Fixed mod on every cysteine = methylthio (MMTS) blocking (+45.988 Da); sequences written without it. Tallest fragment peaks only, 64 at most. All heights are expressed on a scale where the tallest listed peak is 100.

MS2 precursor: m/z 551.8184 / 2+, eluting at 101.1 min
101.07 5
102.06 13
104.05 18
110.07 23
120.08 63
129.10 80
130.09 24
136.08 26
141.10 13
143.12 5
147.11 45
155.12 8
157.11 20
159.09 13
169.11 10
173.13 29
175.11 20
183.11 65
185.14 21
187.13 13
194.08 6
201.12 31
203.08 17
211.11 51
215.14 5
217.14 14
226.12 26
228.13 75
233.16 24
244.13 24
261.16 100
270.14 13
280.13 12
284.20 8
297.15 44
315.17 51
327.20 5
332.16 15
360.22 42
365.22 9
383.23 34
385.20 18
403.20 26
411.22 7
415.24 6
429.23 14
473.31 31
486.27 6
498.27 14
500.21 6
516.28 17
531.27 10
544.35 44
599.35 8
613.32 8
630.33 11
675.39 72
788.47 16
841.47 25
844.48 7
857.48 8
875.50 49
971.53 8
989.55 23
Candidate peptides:
* LNSLMALVNK (0.99)
Mods: none; Calculated mass: 1101.6216 Da; Intensity explained: 61%; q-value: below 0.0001; Observed mass: 1101.622 Da
Fragment annotation:
101.07 5 n/a
102.06 13 n/a
104.05 18 imm. M
110.07 23 n/a
120.08 63 n/a
129.10 80 n/a
130.09 24 y1-NH3
136.08 26 n/a
141.10 13 n/a
143.12 5 n/a
147.11 45 y1
155.12 8 n/a
157.11 20 n/a
159.09 13 n/a
169.11 10 n/a
173.13 29 internal SL-CO
175.11 20 n/a
183.11 65 internal SL-H2O
185.14 21 n/a
187.13 13 n/a
194.08 6 n/a
201.12 31 internal SL
203.08 17 internal MA
211.11 51 b2-NH3
215.14 5 n/a
217.14 14 n/a
226.12 26 n/a
228.13 75 b2
233.16 24 n/a
244.13 24 y2-NH3
261.16 100 y2
270.14 13 n/a
280.13 12 n/a
284.20 8 internal ALV
297.15 44 b3-H2O
315.17 51 b3
327.20 5 internal LVN
332.16 15 internal SLM
360.22 42 y3
365.22 9 n/a
383.23 34 n/a
385.20 18 n/a
403.20 26 internal SLMA
411.22 7 b4-NH3
415.24 6 internal MALV
429.23 14 n/a
473.31 31 y4
486.27 6 y9-H2O++
498.27 14 n/a
500.21 6 n/a
516.28 17 n/a
531.27 10 n/a
544.35 44 y5
599.35 8 n/a
613.32 8 n/a
630.33 11 b6
675.39 72 y6
788.47 16 y7
841.47 25 n/a
844.48 7 n/a
857.48 8 y8-H2O
875.50 49 y8
971.53 8 y9-H2O
989.55 23 y9

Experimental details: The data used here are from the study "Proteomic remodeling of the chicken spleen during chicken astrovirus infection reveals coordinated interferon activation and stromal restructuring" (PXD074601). Derived from Gallus gallus. Sample conditions: strain: specific-pathogen-free White Leghorn; material: spleen; time: 4 days post-infection. The proteins were cleaved with trypsin. Recorded on Q Exactive.